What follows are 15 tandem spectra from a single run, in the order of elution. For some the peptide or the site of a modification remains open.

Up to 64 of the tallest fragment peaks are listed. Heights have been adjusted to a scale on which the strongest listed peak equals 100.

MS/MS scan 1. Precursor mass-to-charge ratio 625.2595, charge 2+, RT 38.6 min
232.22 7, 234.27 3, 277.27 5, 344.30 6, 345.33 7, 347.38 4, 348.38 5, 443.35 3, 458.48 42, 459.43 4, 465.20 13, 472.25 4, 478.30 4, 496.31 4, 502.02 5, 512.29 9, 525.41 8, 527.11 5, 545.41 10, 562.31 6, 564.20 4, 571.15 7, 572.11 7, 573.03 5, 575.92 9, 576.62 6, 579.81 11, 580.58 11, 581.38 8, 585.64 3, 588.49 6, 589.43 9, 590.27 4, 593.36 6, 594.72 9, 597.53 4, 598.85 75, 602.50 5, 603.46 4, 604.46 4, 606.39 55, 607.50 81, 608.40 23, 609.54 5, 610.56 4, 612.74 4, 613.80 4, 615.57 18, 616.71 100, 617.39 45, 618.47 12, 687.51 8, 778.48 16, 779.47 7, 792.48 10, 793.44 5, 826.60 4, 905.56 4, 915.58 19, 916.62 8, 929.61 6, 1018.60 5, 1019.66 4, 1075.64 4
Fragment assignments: {"y2": 232.22, "y3": 345.33, "y4": 458.48, "y4 iso1": 459.43, "b3": 472.25, "parent-18^2+": 616.71, "y5": 618.47, "y6": 778.48, "y6 iso1": 779.47, "y7": 915.58, "y7 iso1": 916.62, "b7": 1018.60, "b7 iso1": 1019.66}
Putative peptide: C(pam)C(cam)HC(cam)C(cam)LLGR (fairly confident)
Mods: propionamide on C1, carbamidomethylation on C2, carbamidomethylation on C4 and carbamidomethylation on C5 | Explained intensity: 29% | Cleavages seen: 6 of 8 | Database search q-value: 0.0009

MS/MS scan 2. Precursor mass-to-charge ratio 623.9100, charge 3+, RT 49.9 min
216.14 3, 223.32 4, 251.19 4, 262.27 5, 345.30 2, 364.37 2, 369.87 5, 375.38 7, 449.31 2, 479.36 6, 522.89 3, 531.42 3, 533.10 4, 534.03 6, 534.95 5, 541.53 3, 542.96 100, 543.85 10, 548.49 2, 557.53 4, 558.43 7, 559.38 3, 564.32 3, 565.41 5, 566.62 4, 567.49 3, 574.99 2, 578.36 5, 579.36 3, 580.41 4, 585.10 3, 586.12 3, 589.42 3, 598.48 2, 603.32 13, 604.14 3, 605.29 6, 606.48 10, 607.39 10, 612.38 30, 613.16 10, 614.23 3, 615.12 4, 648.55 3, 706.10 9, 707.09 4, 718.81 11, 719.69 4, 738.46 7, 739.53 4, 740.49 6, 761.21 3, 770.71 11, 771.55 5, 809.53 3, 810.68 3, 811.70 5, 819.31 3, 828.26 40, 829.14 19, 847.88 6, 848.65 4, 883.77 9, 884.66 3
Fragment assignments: {"b2": 216.14, "y4": 578.36, "y11^2+": 706.10, "y12^2+": 770.71, "y13^2+": 828.26}
Putative peptide: NTDEDKWGDAC(cam)DNC(pam)R (leaning)

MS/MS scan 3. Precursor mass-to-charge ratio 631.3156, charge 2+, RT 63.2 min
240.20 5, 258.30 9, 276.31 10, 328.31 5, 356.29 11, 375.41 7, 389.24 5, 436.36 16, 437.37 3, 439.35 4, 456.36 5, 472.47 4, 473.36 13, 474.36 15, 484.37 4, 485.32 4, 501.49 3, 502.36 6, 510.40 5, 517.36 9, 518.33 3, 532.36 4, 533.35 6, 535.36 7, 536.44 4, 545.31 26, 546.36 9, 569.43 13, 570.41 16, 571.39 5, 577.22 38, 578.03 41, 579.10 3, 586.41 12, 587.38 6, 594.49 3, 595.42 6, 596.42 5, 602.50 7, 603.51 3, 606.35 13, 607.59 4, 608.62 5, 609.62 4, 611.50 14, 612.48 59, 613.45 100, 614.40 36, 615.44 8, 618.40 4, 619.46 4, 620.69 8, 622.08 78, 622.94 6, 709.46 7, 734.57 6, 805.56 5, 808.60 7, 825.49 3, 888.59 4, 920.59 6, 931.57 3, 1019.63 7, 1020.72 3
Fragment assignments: {"y2-18": 258.30, "y2": 276.31, "y3": 436.36, "y3 iso1": 437.37, "b4-17": 439.35, "b4": 456.36, "y4-18": 517.36, "y4": 535.36, "y5": 606.35, "parent-18^2+": 622.08, "b7-17": 709.46, "y6": 734.57, "y7": 805.56, "b8-17": 808.60, "b8": 825.49, "y8": 920.59, "y9": 1019.63, "y9 iso1": 1020.72}
Putative peptide: QIVDAQAVC(cam)TR via the M+1 peak (leaning) or Q(deam)IVDAQAVC(cam)TR (doubtful)

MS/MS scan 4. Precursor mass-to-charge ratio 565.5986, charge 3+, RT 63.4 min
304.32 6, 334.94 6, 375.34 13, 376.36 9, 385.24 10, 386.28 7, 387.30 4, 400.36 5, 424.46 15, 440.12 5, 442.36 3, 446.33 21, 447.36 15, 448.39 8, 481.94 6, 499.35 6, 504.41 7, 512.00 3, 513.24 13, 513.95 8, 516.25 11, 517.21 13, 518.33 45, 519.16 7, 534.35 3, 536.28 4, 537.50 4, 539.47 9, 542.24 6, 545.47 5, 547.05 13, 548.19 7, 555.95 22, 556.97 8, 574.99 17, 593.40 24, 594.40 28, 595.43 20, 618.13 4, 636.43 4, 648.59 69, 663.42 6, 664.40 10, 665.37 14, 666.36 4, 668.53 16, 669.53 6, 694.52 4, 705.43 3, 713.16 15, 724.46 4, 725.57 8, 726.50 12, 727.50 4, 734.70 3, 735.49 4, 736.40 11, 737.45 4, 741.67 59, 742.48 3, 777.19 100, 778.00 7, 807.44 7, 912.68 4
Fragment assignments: {"y3-17": 385.24, "y8^2+": 481.94, "y14^3+": 518.33, "y9^2+": 539.47, "y10^2+": 574.99, "y11^2+": 648.59, "y12^2+": 713.16, "y6": 736.40, "y6 iso1": 737.45, "y13^2+": 741.67, "y14^2+": 777.19}
Putative peptide: AAAGEFADD(me)PC(cam)SSVKR (tentative) or AAAGEFADDPC(cam)SSVK(me)R (doubtful) or AAAGEFAD(me)DPC(cam)SSVKR (doubtful) or AAAGEFADDPC(cam)SSVKR(me) (doubtful)

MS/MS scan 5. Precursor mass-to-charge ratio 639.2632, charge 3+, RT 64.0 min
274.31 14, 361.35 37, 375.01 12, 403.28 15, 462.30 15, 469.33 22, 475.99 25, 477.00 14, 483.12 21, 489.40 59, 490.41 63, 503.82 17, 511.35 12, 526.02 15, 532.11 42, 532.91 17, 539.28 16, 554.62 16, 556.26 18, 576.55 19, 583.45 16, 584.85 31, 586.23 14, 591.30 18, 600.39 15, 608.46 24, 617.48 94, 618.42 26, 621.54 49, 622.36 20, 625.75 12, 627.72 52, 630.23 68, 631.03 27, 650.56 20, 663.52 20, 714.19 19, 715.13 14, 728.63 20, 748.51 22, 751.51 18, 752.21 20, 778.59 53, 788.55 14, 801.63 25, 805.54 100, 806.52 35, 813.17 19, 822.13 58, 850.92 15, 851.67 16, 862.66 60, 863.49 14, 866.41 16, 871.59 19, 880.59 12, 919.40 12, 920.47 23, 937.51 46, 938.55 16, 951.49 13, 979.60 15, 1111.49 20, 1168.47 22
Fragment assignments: {"y2": 274.31, "y3": 361.35, "y6^2+": 375.01, "y7^2+": 403.28, "b4": 462.30, "b8^2+": 469.33, "y4": 489.40, "y8^2+": 490.41, "y9^2+": 526.02, "b9^2+": 556.26, "y10^2+": 583.45, "b10^2+": 584.85, "b5": 591.30, "y5-17": 600.39, "y5": 617.48, "y5 iso1": 618.42, "b11^2+": 650.56, "y11^2+": 663.52, "y6": 748.51, "b6": 751.51, "b13^2+": 778.59, "y13^2+": 801.63, "y7": 805.54, "y7 iso1": 806.52, "b14^2+": 822.13, "y14^2+": 850.92, "b15-18^2+": 862.66, "b7": 866.41, "b15^2+": 871.59, "b8-18": 919.40, "b8": 937.51, "b8 iso1": 938.55, "y8": 979.60, "b9": 1111.49, "b10": 1168.47}
Putative peptide: NTVM(ox)EC(cam)DAC(pam)GMQQSVR (fairly confident)
Mods: oxidation on M4, carbamidomethylation on C6 and propionamide on C9 | Explained intensity: 62% | Cleavages seen: 14 of 15 | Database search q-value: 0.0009

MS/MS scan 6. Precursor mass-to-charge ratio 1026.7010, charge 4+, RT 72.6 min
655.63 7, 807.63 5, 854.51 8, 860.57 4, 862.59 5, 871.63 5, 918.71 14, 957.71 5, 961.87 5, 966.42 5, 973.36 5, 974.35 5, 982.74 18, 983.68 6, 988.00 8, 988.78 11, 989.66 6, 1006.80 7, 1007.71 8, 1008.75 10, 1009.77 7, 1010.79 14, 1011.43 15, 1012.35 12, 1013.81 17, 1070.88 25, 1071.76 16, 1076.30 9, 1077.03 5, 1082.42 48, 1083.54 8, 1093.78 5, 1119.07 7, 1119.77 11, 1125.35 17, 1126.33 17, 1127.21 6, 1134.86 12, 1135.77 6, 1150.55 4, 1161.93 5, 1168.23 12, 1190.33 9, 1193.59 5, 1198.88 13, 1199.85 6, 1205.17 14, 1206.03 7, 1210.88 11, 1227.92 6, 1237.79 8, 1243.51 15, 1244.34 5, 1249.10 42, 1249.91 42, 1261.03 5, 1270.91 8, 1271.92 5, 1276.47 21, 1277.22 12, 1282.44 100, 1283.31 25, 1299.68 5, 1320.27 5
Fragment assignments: {"b15^2+": 918.71, "b16^2+": 982.74, "b26^3+": 1007.71, "y20^2+": 1070.88, "y21^2+": 1134.86, "y31^3+": 1168.23, "b10": 1193.59, "y22^2+": 1198.88, "y32^3+": 1210.88, "y33^3+": 1249.10, "y12": 1299.68}
Putative peptide: MQVDQEEPHVEEQQQQTPAENKAESEEM(ox)ETSQAGSK via the M+1 peak (leaning) or MQVDQEEPHVEEQQQQTPAEN(deam)KAESEEM(ox)ETSQAGSK (doubtful)

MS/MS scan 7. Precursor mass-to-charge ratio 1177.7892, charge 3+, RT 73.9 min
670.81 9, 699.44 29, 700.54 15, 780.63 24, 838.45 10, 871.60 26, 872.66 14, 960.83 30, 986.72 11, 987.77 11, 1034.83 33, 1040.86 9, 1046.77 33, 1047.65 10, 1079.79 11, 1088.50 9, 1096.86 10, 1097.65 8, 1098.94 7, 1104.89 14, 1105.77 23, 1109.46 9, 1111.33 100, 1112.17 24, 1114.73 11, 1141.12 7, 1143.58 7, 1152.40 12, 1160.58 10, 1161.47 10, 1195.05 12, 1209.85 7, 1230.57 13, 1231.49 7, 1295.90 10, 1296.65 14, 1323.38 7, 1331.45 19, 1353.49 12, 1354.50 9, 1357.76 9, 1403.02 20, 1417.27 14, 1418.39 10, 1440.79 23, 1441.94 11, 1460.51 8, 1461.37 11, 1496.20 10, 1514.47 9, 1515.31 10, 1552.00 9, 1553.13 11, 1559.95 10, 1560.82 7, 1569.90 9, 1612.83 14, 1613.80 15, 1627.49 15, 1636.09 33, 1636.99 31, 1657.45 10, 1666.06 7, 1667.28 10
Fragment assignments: {"y6": 699.44, "y6 iso1": 700.54, "y8": 871.60, "y8 iso1": 872.66, "y17^2+": 960.83, "y9": 986.72, "y19^2+": 1046.77, "y10": 1114.73, "b21^2+": 1152.40, "b22^2+": 1209.85, "y23^2+": 1295.90, "b24^2+": 1331.45, "y24^2+": 1353.49, "y12": 1357.76, "y25^2+": 1403.02, "b26^2+": 1417.27, "b13": 1440.79, "b13 iso1": 1441.94, "y26^2+": 1460.51, "b28^2+": 1514.47, "y28^2+ or y14": 1559.95, "b15": 1612.83, "b15 iso1": 1613.80, "b30^2+": 1636.09, "y30^2+": 1666.06}
Putative peptide: SNPDQADVDHDFVGDAC(pam)DSDQDQDGDGHQDSR (leaning)

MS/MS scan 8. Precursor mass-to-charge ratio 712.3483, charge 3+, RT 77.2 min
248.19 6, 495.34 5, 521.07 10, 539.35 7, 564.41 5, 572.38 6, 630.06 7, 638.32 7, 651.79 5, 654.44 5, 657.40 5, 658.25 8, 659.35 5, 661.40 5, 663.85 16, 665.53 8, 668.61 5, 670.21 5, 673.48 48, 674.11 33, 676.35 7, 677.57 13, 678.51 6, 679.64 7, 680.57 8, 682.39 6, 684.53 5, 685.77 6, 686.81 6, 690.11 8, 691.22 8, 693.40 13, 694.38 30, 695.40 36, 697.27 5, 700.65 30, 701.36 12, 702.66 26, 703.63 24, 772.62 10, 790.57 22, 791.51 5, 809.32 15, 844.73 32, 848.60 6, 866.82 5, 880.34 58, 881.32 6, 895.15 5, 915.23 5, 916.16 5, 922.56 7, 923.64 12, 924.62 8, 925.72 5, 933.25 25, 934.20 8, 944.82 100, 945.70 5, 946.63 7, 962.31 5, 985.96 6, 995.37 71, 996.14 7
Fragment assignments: {"y2": 248.19, "b5-17": 572.38, "b12^2+": 673.48, "y12^2+": 674.11, "b6-18": 684.53, "y6": 693.40, "b6": 702.66, "b7-17 or y7-18": 772.62, "y7": 790.57, "y7 iso1": 791.51, "b14^2+": 809.32, "b15^2+": 844.73, "b16^2+": 880.34, "b17^2+": 944.82, "y8": 946.63, "b18^2+": 995.37}
Putative peptide: C(cam)RGQSISVTSIRPC(pam)AAETQ (leaning)

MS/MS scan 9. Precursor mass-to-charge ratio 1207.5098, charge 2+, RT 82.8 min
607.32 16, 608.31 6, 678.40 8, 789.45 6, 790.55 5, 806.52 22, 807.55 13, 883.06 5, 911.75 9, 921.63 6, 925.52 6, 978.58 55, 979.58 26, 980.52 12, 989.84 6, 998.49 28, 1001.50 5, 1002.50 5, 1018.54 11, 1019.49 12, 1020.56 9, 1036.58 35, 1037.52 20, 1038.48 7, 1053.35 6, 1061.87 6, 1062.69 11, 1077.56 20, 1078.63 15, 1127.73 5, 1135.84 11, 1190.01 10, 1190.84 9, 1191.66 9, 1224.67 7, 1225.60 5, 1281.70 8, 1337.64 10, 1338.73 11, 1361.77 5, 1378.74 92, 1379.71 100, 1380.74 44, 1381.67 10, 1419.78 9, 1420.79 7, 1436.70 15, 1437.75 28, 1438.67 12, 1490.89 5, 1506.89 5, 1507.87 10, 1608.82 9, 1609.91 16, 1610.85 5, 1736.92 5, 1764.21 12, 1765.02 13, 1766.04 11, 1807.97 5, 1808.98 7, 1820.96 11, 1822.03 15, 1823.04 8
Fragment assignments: {"y5": 607.32, "y5 iso1": 608.31, "y6": 678.40, "y7-17": 789.45, "y7": 806.52, "y7 iso1": 807.55, "y8": 921.63, "y9": 978.58, "y9 iso1": 979.58, "b9-18": 1018.54, "b9-17": 1019.49, "b9-17 iso1": 1020.56, "b9": 1036.58, "b9 iso1": 1037.52, "y10": 1077.56, "y10 iso1": 1078.63, "y20^2+": 1135.84, "y11": 1224.67, "y11 iso1": 1225.60, "y12": 1281.70, "b12": 1337.64, "y13-17": 1361.77, "y13": 1378.74, "b13-17": 1419.78, "b13-17 iso1": 1420.79, "b13": 1436.70, "y14": 1506.89, "b15": 1608.82, "b16": 1736.92, "b17": 1807.97, "y17": 1820.96, "y17 iso1": 1822.03}
Putative peptide: GSFQC(pam)GPC(cam)QPGFVGDQASGC(cam)QR (leaning)

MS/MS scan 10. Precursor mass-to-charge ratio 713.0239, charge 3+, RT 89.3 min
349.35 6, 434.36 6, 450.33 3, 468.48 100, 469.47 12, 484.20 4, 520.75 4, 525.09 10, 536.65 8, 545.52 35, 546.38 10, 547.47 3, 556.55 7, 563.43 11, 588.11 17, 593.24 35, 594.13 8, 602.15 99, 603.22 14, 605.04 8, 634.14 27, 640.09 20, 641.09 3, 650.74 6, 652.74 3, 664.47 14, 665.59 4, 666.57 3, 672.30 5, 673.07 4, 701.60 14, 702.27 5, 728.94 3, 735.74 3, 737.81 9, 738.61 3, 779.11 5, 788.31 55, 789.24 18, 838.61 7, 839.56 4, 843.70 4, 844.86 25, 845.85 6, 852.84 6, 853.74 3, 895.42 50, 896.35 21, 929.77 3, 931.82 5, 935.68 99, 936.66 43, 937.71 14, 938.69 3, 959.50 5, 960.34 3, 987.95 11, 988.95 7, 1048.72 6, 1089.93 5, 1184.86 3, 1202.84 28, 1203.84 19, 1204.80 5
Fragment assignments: {"b3": 349.35, "y4": 434.36, "b4": 450.33, "y8^2+": 468.48, "y9^2+": 525.09, "b9-18^2+": 536.65, "b9^2+": 545.52, "y5 or b5": 563.43, "b10^2+": 602.15, "y10^2+": 605.04, "y16^3+": 640.09, "y6": 664.47, "y6 iso1": 665.59, "b12^2+": 737.81, "y13^2+ or b13^2+": 788.31, "y7": 838.61, "y7 iso1": 839.56, "y14^2+": 844.86, "y15^2+": 895.42, "b8": 929.77, "b16^2+": 931.82, "y8": 935.68, "y8 iso1": 936.66, "y17^2+": 987.95, "y9": 1048.72, "b10": 1202.84, "b10 iso1": 1203.84}
Putative peptide: YGQTIRPIC(cam)LPC(pam)TEGTTR (leaning)

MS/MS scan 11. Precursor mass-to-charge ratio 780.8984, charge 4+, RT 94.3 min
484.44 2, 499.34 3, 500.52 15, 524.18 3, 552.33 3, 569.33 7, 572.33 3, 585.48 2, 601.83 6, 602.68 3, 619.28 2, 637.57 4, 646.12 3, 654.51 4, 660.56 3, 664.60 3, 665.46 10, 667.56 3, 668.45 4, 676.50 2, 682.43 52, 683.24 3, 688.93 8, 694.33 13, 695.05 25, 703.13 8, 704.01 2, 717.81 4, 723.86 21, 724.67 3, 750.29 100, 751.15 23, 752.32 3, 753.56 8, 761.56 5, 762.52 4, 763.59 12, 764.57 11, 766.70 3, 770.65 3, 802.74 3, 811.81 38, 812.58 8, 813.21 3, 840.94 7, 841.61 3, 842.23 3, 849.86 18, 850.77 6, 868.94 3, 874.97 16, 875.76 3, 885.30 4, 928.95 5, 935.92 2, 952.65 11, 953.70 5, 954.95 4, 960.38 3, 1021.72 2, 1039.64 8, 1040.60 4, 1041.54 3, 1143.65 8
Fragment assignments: {"y4": 484.44, "b6": 499.34, "y6-17": 665.46, "y6": 682.43, "y6 iso1": 683.24, "y20^3+": 695.05, "b16-18^2+": 703.13, "y21^3+": 723.86, "y14^2+": 750.29, "b18^2+": 811.81, "y16^2+": 849.86, "y26^3+": 874.97, "b11": 952.65, "b11 iso1": 953.70, "b12": 1039.64, "b12 iso1": 1040.60}
Putative peptide: VASGPSPGEGISPQSAQAPQ(deam)APGDNHVVPVLR (tentative) or VASGPSPGEGISPQSAQ(deam)APQAPGDNHVVPVLR (doubtful) or VASGPSPGEGISPQSAQAPQAPGDN(deam)HVVPVLR (doubtful)

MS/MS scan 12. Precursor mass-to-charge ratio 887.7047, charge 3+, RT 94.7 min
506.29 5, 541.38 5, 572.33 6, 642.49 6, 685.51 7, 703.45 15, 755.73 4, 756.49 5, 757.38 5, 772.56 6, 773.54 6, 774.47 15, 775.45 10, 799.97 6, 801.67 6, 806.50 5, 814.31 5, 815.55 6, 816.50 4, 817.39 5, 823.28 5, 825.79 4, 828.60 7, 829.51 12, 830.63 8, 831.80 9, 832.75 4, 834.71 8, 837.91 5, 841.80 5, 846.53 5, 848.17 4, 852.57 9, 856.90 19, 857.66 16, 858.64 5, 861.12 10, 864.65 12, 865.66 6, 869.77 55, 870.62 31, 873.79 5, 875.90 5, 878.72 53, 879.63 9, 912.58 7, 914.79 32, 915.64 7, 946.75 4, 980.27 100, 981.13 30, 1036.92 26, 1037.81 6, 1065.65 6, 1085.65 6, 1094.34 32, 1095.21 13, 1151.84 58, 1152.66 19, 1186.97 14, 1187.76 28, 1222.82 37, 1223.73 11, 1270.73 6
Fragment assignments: {"b7": 703.45, "y7": 756.49, "b15^2+": 774.47, "y16^2+": 856.90, "y17^2+": 914.79, "y18^2+": 980.27, "y19^2+": 1036.92, "y20^2+": 1094.34, "y21^2+": 1151.84, "y22^2+": 1186.97, "y23^2+": 1222.82}
Putative peptide: GC(cam)AADDIMDPTSLAETQEDHN(deam)GGQK (leaning) or GC(cam)AADDIMDPTSLAETQEDHNGGQ(deam)K (doubtful)

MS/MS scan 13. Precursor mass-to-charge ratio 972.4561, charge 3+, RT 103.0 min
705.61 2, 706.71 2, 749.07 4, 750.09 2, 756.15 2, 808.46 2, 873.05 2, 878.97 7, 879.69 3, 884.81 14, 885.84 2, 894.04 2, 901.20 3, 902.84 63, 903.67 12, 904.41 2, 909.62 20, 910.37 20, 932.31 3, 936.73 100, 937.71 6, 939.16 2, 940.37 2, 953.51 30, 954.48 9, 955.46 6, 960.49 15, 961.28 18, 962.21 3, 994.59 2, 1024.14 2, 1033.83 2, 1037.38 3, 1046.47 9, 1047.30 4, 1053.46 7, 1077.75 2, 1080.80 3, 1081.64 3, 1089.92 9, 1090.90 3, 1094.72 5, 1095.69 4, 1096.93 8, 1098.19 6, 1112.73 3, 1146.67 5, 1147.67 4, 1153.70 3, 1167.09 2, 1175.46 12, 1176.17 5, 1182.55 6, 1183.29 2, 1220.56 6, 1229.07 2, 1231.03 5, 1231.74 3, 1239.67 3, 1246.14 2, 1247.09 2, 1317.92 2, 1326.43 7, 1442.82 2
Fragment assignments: {"y13^2+": 749.07, "y23^3+": 884.81, "y16^2+": 902.84, "b17^2+": 961.28, "y8": 994.59, "y18^2+": 1046.47, "y19^2+": 1089.92, "y20^2+": 1146.67, "y21^2+": 1175.46}
Putative peptide: YTC(pam)QGNSWTPPISNSLTC(cam)EKDTLTK (doubtful)

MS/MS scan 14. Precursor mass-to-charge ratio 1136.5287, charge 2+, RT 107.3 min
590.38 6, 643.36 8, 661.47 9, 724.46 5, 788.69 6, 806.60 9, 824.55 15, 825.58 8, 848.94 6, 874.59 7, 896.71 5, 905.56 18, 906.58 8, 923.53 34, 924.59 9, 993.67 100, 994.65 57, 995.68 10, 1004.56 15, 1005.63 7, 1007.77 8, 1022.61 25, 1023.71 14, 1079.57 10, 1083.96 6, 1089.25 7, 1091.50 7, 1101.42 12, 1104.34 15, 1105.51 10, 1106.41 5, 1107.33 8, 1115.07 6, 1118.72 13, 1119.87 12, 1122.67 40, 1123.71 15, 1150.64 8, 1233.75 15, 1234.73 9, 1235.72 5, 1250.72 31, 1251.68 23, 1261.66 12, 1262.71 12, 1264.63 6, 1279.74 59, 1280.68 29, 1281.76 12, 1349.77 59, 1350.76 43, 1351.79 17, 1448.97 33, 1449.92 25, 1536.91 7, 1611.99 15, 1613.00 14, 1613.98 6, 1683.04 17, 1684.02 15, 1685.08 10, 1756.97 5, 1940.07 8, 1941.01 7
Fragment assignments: none made
Putative peptide: no confident match

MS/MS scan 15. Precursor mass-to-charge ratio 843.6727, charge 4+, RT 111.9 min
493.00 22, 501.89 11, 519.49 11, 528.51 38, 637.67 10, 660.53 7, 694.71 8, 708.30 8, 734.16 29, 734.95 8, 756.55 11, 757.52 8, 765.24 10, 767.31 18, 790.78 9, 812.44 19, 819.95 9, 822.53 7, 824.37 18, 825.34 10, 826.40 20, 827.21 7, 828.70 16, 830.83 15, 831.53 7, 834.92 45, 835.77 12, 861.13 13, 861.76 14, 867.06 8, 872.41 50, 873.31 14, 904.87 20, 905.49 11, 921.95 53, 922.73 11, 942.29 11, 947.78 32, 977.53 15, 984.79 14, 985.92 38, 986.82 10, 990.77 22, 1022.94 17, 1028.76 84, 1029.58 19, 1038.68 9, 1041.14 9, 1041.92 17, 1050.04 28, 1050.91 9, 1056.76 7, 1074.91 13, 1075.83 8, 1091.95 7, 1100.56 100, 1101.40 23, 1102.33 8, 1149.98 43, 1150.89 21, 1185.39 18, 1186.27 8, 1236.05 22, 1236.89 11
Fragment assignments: {"y11^2+": 708.30, "y19^3+": 767.31, "y14^2+": 872.41, "y15^2+": 921.95, "y24^3+": 947.78, "y16^2+": 985.92, "y25^3+": 990.77, "y26^3+": 1028.76, "y17^2+": 1050.04, "y18^2+": 1100.56, "y19^2+": 1149.98, "y21^2+": 1236.05}
Putative peptide: C(cam)QNEQLQTAVTQQVSQIQQHKDQYN(deam)LLK (tentative) or C(cam)QNEQLQTAVTQQVSQIQQHKDQ(deam)YNLLK (doubtful) or C(cam)QNEQLQTAVTQQVSQ(deam)IQQHKDQYNLLK (doubtful) or C(cam)QNEQLQTAVTQQVSQIQ(deam)QHKDQYNLLK (doubtful)

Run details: The sample was prepared from Homo sapiens. 100 µg protein extract separated on 10% SDS-PAGE; each lane cut into 22 bands, in-gel trypsin digestion; label-free LC-MS/MS on LTQ or LTQ Orbitrap Velos. Conditions of this sample: material: carotid atherosclerotic plaque tissue; clinical group: carotid atherosclerosis; method: SDS-PAGE in-gel tryptic digest, label-free LC-MS/MS; fraction: gel band 5. The peptides result from digestion with trypsin. Fragmentation | CID. The fragment scans are low resolution (about ±0.5 m/z).